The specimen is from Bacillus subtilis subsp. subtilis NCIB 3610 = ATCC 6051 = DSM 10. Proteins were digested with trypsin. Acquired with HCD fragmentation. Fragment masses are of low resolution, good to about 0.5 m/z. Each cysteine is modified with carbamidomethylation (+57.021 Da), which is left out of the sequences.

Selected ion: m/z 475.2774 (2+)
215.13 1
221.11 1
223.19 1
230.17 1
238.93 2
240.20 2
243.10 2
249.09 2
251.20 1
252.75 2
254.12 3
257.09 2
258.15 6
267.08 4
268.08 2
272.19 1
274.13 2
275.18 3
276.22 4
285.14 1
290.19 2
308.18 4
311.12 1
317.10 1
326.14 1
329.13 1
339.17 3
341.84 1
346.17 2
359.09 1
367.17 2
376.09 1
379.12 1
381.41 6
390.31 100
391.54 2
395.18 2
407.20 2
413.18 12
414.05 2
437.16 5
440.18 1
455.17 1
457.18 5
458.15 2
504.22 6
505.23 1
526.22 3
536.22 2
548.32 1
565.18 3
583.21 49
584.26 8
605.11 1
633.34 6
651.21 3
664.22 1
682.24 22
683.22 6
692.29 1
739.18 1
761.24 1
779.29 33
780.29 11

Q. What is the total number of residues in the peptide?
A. Number of residues: 9.

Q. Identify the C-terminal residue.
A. It is lysine (K).

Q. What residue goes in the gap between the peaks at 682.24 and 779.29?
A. The residue mass of proline (P) is 97.05, which matches the gap of 97.05.

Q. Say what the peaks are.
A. 240.20 [a3+], 258.15 [y2-H2O+], 276.22 [y2+], 339.17 [a4+], 367.17 [b4+], 390.31 [y7++], 413.18 [y3+], 414.05 [y3+ isotope], 526.22 [y4+], 565.18 [y5-H2O+], 583.21 [y5+], 584.26 [y5+ isotope], 682.24 [y6+], 683.22 [y6+ isotope], 779.29 [y7+], 780.29 [y7+ isotope]

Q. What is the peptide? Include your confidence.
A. {"GIPVGIHEK": "confident"}

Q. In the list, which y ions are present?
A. y2, y3, y4, y5, y6 and y7.

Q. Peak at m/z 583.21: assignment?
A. m/z 583.21 = y5+; the last 5 residues (GIHEK), charge 1+.